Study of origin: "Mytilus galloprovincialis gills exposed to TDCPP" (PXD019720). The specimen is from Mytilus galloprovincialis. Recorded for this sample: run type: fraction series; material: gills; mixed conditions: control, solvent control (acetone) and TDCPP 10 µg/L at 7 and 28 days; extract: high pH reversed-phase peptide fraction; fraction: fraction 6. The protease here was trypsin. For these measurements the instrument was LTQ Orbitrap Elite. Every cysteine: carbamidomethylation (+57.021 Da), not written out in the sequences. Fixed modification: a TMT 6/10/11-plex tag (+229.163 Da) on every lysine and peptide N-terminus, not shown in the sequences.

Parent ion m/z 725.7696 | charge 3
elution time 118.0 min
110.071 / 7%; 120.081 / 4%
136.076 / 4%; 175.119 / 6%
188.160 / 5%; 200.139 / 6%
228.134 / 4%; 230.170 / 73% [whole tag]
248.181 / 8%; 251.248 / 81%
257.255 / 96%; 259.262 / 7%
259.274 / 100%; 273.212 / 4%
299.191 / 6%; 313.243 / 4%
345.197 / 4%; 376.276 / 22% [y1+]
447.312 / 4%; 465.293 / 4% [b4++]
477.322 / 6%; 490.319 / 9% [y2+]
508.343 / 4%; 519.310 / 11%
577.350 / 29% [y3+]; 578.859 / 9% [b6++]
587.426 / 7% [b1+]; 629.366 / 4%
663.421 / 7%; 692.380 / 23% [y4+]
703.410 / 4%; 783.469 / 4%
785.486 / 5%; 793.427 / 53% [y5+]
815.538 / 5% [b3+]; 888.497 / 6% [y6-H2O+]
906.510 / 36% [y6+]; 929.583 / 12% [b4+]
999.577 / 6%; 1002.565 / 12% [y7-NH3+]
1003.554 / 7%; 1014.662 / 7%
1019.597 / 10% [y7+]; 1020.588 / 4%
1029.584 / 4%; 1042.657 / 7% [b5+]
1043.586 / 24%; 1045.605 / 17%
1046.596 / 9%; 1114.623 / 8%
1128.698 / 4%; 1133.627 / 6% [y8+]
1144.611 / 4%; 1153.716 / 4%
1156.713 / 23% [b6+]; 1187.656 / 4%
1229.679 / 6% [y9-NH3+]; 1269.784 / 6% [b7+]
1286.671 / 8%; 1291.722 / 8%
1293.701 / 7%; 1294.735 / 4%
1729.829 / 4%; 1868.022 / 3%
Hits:
- KVENLNLLTDSNK (prob. 0.99)
PTMs: only the fixed ones
Protein match: Nucleoprotein TPR (MGAL_10B042944, A0A8B6CXG1)
Measured neutral mass: 2174.287 Da